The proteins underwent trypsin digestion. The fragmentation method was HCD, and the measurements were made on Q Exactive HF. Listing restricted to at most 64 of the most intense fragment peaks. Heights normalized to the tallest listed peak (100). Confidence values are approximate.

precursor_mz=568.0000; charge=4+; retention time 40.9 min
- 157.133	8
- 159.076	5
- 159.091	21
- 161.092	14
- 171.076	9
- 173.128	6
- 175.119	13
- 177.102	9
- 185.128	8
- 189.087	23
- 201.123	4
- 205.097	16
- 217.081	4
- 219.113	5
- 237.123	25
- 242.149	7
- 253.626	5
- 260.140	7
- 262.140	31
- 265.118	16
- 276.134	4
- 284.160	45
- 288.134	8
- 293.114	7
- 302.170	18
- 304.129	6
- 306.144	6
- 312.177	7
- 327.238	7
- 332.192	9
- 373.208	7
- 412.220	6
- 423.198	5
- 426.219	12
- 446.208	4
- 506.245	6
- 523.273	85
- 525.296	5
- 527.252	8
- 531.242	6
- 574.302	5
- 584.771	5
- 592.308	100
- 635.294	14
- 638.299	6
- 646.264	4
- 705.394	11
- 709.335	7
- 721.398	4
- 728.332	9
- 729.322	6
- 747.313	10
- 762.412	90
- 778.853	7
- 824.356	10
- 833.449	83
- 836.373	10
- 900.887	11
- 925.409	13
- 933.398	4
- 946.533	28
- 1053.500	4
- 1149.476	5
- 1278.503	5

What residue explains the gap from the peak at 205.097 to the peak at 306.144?
Gap: 101.047 | Match: threonine (T) | Residue mass: 101.048

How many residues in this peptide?
A total of 19 residues.

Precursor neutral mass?
Neutral mass = 4 × (m/z − 1.00728) = 2267.971 Da.

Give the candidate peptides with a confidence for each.
FGTYEDTWTDKTDADPNHR
Est. probability: 99%
Runners-up: none found

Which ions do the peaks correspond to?
m/z 523.273: y4+
m/z 262.140: y4++
m/z 159.091: imm(W)
m/z 205.097: b2+
m/z 635.294: y11++
m/z 175.119: y1+
m/z 925.409: y8+
m/z 426.219: y3+
m/z 900.887: y15++
m/z 836.373: y14++
m/z 824.356: y7+
m/z 177.102: a2+
m/z 728.332: y12++
m/z 527.252: y9++
m/z 288.134: b3-H2O+
m/z 312.177: y2+
m/z 778.853: y13++
m/z 709.335: y6+
m/z 506.245: y4-NH3+
m/z 638.299: y5+
m/z 306.144: b3+
m/z 584.771: y10++
m/z 253.626: y4-NH3++
m/z 1053.500: y9+
Probably co-isolated: TSLAGLPYGGAK, 2+, precursor 567.81. Ions: b2+ 189.087, b3+ 302.170, y4+ 332.192, b4+ 373.208, y6+ 592.308, y7+ 705.394, y8+ 762.412, y9+ 833.449, y10+ 946.533